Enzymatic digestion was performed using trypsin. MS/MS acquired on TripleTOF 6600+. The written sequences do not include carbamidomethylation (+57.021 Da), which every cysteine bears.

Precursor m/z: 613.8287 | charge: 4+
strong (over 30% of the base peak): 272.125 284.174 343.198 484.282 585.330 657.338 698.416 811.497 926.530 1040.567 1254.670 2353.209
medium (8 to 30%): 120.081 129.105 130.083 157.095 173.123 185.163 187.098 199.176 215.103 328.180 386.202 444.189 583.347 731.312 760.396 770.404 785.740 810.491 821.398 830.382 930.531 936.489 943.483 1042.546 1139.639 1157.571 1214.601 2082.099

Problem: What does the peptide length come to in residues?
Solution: 23 residues long.

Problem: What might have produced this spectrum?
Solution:
  VGDVLVKEGDSVDVNDLITSIHK, 99%

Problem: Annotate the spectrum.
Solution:
129.105,a2
157.095,b2
215.103,int. DV
272.125,b3
284.174,y2
484.282,b5
583.347,b6
585.330,y5
657.338,b13++
698.416,y6
811.497,y7
821.398,b16++
926.530,y8
1040.567,y9
1139.639,y10
1254.670,y11
2082.099,y19
2353.209,y22

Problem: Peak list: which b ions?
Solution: b2, b3, b5, b6, b13 and b16.